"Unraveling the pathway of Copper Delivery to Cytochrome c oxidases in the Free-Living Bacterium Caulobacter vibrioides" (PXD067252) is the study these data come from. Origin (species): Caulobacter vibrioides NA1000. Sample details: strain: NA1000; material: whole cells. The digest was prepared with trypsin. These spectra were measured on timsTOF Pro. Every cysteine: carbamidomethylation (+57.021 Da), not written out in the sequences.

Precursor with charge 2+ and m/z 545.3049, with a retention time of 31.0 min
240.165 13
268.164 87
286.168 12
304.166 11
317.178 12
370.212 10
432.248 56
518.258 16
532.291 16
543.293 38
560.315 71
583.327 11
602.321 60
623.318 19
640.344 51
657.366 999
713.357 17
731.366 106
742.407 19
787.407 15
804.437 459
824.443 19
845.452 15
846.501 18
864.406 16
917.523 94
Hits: {"ATIFPQSAVR": 0.99}
Modified residues: none
Molecular formula: C49H80N14O14
Monoisotopic mass: 1088.5978 Da
Mass error: -2.4 ppm
Share of listed intensity explained: 80%
Backbone bonds with an ion: 4 of 9
Protein match: Tryptophan--tRNA ligase (trpS, Q9AC05)
Observed mass: 1088.595 Da
Peak identities:
y6 657.37
y7 804.44
y8 917.52
b3-H2O 268.16
y5 560.32
b6-H2O 640.34
y5-NH3 543.29
y7-NH3 787.41